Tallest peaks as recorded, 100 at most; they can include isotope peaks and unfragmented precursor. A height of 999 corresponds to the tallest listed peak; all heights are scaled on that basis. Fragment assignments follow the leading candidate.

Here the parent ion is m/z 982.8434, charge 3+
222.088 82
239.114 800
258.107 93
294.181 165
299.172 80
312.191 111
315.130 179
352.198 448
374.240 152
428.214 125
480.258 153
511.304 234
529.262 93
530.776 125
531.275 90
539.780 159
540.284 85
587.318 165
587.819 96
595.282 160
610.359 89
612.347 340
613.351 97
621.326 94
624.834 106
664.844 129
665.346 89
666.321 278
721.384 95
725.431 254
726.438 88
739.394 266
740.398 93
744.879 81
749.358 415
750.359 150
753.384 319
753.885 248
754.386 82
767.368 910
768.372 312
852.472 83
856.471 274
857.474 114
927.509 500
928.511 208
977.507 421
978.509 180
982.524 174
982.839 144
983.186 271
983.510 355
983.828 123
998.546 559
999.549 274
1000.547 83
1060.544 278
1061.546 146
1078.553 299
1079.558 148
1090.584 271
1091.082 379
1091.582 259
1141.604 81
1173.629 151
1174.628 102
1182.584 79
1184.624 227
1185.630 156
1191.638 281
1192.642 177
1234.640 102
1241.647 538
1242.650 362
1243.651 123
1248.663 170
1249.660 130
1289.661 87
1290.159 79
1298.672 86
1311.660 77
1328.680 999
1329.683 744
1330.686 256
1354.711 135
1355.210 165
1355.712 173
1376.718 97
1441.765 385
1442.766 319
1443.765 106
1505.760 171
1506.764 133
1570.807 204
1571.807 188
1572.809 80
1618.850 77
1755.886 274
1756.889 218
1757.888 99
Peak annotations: 239.114 b2, 258.107 QE internal, 294.181 TPL-H2O internal, 299.172 LGQ internal, 312.191 TPL internal, 315.130 QDA internal, 352.198 b3, 374.240 y3, 428.214 LQDA internal, 480.258 b4, 511.304 y4, 530.776 b10-H2O++, 531.275 b10-H2O++ isotope, 539.780 b10++, 540.284 b10++ isotope, 587.318 b11-H2O++, 587.819 b11-H2O++ isotope, 595.282 b5, 610.359 PLTLGQ internal, 612.347 y5, 613.351 y5 isotope, 621.326 y11++, 624.834 b12++, 664.844 y12++, 665.346 y12++ isotope, 666.321 b6, 721.384 y13++, 725.431 y6, 726.438 y6 isotope, 744.879 b14-NH3++, 749.358 b7-H2O, 750.359 b7-H2O isotope, 753.384 b14++, 753.885 b14++ isotope, 754.386 b14++ 2nd isotope, 767.368 b7, 768.372 b7 isotope, 856.471 y7, 857.474 y7 isotope, 927.509 y8, 928.511 y8 isotope, 977.507 b9, 978.509 b9 isotope, 982.839 precursor+++, 983.186 precursor+++ isotope, 983.510 precursor+++ 2nd isotope, 983.828 precursor+++ 3rd isotope, 998.546 y9, 999.549 y9 isotope, 1000.547 y9 2nd isotope, 1060.544 b10-H2O, 1061.546 b10-H2O isotope, 1078.553 b10, 1079.558 b10 isotope, 1090.584 y20++, 1091.082 y20++ isotope, 1091.582 y20++ 2nd isotope, 1173.629 b11-H2O, 1174.628 b11-H2O isotope, 1184.624 y10, 1185.630 y10 isotope, 1191.638 b11, 1192.642 b11 isotope, 1241.647 y11, 1242.650 y11 isotope, 1243.651 y11 2nd isotope, 1248.663 b12, 1249.660 b12 isotope, 1289.661 y24-NH3++, 1290.159 y24-NH3++ isotope, 1311.660 y12-NH3, 1328.680 y12, 1329.683 y12 isotope, 1330.686 y12 2nd isotope, 1354.711 y25++, 1355.210 y25++ isotope, 1355.712 y25++ 2nd isotope, 1376.718 b13, 1441.765 y13, 1442.766 y13 isotope, 1443.765 y13 2nd isotope, 1505.760 b14, 1506.764 b14 isotope, 1570.807 y14, 1571.807 y14 isotope, 1572.809 y14 2nd isotope, 1618.850 b15, 1755.886 y16, 1756.889 y16 isotope, 1757.888 y16 2nd isotope
Peptide: THLQDATPLTLGQEISGWAAMLTHNLK
Confidence: 99%
Next best: none
Formula: C130H208N36O40S
Monoisotopic mass: 2945.5069 Da
Precursor error: +0.5 ppm
Backbone bonds with an ion: 22 of 26
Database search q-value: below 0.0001
Protein: Fumarate hydratase class II (fumC, Q7N4H8)
Location: 187-213
Protein's organism: Photorhabdus laumondii
Neutral mass: 2945.508 Da
Order not shown by the fragments: T1-H2, P8-L9, N25-K27

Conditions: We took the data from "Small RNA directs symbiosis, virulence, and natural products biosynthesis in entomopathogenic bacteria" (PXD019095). This sample is of Photorhabdus laumondii origin. Proteins were subjected to digestion with trypsin. The mass spectrometer used for acquisition was Q Exactive.